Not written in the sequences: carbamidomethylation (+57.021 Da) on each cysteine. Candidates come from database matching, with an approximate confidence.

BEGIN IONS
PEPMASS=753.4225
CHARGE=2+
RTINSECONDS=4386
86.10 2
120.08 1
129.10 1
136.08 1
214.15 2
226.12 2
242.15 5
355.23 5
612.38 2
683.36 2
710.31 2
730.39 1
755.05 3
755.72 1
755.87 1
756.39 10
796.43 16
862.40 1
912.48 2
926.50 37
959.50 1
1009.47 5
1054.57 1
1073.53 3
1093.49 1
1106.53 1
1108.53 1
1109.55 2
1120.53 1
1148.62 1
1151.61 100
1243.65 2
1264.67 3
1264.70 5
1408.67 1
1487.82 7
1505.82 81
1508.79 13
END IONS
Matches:
1. QLLPQPVNEALQR (prob. 90%)
Calculated monoisotopic mass: 1504.8362 Da; Mass error: -3.8 ppm; Share of listed intensity explained: 49%; Observed mass: 1504.830 Da
Marked peaks: 86.10 -> imm L/I | 214.15 -> a2 | 226.12 -> internal PQ | 242.15 -> b2 | 355.23 -> b3 | 926.50 -> y8 | 1054.57 -> y9 | 1151.61 -> y10 | 1264.70 -> y11
Probably mixed in: MMGLNYPGGPEIAR, 2+, precursor 753.37. Ions: 796.43 -> y8 | 959.50 -> y9 | 1073.53 -> y10 | 1243.65 -> y12

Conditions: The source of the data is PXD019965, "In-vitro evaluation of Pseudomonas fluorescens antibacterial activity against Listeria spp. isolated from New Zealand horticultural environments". Organism(s): Pseudomonas fluorescens. Recorded for this sample: material: cells; medium: BHI broth; time: 24 h growth; extract: whole-cell lysate, tryptic digest. Cleavage enzyme: trypsin. Acquisition was done on TripleTOF 6600.